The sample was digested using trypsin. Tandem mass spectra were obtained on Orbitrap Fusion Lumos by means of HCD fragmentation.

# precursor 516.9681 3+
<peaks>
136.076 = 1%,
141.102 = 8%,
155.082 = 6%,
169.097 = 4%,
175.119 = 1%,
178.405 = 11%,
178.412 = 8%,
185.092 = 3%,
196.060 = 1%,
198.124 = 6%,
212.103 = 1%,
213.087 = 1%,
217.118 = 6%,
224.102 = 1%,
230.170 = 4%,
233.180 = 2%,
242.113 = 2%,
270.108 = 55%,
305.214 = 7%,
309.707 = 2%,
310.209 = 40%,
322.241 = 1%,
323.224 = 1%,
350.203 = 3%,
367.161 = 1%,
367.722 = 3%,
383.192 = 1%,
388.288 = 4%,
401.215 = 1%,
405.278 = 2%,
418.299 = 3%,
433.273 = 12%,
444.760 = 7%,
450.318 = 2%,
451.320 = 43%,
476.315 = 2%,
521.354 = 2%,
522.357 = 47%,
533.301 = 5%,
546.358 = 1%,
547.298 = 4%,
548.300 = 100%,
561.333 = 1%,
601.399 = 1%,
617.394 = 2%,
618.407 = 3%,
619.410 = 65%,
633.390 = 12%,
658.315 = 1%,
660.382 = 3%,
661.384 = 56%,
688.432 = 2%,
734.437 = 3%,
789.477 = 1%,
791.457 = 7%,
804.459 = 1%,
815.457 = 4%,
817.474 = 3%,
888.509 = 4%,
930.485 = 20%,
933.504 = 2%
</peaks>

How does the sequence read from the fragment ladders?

Precursor record: m/z 516.9681 | charge 3+ | neutral mass 1547.882 Da.

The y ladder begins at 19.018 (water plus a proton) and is read from the C-terminus:
y1 451.320: +432.302 = K(+304.21)
y2 522.357: +71.037 = A
y3 619.410: +97.053 = P
y4 734.437: +115.027 = D
y5 791.457: +57.020 = G
y6 888.509: +97.052 = P
Difference between MH+ and the last y ion: 660.38 = a gap, not read here

b series, reading in from the N-terminus, initial value a proton (1.007):
b1 433.273: +432.266 = Q with the terminal +304.21
b2 548.300: +115.027 = D
b3 661.384: +113.084 = L/I
b5 815.457: +154.073 = maybe G + P; order not shown
b6 930.485: +115.028 = D
MH+ - H2O - last b ion: 600.39 = a gap, not read here

matched_peptide = [TMTpro]-QDLPGDPAK[TMTpro]; calculated_mass = 1547.880 Da. The masses do not tell L from I, so that choice is not read from the ladders.

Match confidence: 99%
Assignments:
- int. PA-28, 141.10
- int. PG, 155.08
- int. PA, 169.10
- int. DP-28, 185.09
- int. DP, 213.09
- int. PGD, 270.11
- cleaved tag, 305.21
- y3^2+, 310.21
- int. PGDP, 367.16
- y4^2+, 367.72
- int. DLPG, 383.19
- a1, 405.28
- b1, 433.27
- y6^2+, 444.76
- y1, 451.32
- y2, 522.36
- b2, 548.30
- y3-18, 601.40
- y3, 619.41
- a3, 633.39
- b3, 661.38
- y4, 734.44
- y5, 791.46
- b5, 815.46
- y6, 888.51
- b6, 930.49